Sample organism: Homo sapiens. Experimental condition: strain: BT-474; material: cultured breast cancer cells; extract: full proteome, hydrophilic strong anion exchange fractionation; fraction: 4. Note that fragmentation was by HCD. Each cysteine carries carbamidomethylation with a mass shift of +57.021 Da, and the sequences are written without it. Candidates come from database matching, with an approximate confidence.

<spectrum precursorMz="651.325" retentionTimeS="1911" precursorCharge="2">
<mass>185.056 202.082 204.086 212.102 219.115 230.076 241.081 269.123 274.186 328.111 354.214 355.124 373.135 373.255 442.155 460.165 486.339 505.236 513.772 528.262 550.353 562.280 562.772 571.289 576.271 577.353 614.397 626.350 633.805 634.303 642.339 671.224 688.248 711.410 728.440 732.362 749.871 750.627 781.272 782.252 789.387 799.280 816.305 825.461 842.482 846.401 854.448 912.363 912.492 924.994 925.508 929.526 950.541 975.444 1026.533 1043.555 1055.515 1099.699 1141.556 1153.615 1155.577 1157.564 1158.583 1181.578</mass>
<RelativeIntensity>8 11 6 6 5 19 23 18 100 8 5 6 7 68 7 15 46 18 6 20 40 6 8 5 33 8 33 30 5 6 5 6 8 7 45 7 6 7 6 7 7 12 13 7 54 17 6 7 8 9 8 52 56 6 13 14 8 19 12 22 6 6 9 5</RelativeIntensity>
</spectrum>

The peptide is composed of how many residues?
The peptide has 11 residues.

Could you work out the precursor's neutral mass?
1300.635 Da, obtained as 2 × (m/z − 1.00728).

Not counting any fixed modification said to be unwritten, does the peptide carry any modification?
Yes, it carries acetylation on the N-terminus.

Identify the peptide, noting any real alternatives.
(+42.01)-TDNSNNQLVVR
Match confidence: firm
Close rivals: none in contention

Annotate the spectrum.
274.19 y2
373.26 y3
486.34 y4
614.40 y5
728.44 y6
842.48 y7
1043.56 y9
1158.58 y10
373.14 b3
460.17 b4
688.25 b6
816.31 b7
711.41 y6-NH3
825.46 y7-NH3
912.49 y8-NH3
1026.53 y9-NH3
513.77 y9-NH3++
1141.56 y10-NH3
241.08 b2-H2O
355.12 b3-H2O
442.16 b4-H2O
671.22 b6-NH3
799.28 b7-NH3
912.36 b8-NH3
202.08 internal NS
230.08 internal DN

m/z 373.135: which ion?
The peak at m/z 373.135 is b3: the first 3 residues (TDN), charge 1+.

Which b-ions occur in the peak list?
b3, b4, b6 and b7.